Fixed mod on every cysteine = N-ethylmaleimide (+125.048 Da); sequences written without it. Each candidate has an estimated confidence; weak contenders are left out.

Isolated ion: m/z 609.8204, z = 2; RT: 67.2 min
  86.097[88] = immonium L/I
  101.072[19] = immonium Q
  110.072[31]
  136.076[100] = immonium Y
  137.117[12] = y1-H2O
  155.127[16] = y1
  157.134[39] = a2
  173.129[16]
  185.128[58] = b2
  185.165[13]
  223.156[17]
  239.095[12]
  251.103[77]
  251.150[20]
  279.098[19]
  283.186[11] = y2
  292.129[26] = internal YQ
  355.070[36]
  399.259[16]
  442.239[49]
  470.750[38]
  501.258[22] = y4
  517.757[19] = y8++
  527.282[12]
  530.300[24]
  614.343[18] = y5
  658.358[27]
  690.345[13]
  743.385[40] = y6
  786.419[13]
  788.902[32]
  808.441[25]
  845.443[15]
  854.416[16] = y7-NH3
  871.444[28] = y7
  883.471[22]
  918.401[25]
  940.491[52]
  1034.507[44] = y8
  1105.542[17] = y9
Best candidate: LAYQELSMQK(+8.01)
Confidence: 99%
Formula: C47[13C]6H87N11[15N]2O17S | Theoretical neutral mass: 1217.6206 Da | Precursor error: +4.7 ppm | Backbone bonds with an ion: 8 of 9 | Organism: Drosophila melanogaster | Order not shown by the fragments: S7-M8

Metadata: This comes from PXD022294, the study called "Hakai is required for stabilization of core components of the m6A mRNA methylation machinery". The sample was obtained from Drosophila melanogaster. Experimental condition: strain: S2R+; material: cells; silac mix: Hakai knockdown (heavy) vs lacZ control knockdown (light), forward. Cleavage enzyme: trypsin. Data were collected with HCD fragmentation on Q Exactive Plus.